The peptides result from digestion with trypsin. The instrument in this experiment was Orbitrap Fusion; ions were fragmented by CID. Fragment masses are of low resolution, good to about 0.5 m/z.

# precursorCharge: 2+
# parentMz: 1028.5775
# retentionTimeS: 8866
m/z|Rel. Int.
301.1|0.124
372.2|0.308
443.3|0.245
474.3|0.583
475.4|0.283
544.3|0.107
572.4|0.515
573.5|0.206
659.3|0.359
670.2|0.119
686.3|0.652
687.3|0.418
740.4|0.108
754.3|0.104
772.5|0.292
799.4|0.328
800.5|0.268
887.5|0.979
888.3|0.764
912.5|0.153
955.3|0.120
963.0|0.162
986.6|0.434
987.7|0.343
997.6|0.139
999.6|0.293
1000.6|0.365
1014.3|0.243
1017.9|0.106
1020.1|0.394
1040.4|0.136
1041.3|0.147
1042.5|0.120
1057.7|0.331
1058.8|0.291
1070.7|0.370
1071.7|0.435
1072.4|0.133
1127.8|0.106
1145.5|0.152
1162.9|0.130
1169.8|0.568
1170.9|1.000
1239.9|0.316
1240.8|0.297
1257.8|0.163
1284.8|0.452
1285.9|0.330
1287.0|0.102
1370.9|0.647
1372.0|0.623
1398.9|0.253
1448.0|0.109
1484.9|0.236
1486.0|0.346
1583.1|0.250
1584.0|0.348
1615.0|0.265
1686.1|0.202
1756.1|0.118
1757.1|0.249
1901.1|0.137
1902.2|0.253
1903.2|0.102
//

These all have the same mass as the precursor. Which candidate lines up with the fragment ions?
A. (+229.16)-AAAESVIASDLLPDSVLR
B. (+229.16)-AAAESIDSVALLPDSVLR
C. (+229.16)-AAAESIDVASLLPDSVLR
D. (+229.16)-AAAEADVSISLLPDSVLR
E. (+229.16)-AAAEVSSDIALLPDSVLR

C.

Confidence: near certain, 99%
Assignments:
ion	m/z
b7	887.5
y6	686.3
b12	1370.9
b12 isotope	1372.0
y4	474.3
y11	1169.8
b4	572.4
y12	1284.8
b8	986.6
y10	1070.7
b5	659.3
b8 isotope	987.7
b9	1057.7
y12 isotope	1285.9
y7	799.4
b2	372.2
y9	999.6
b6	772.5
b3	443.3
y14	1484.9
b4 isotope	573.5
b11	1257.8
y8	912.5
b1	301.1
y17	1756.1
a4	544.3
b6-H2O	754.3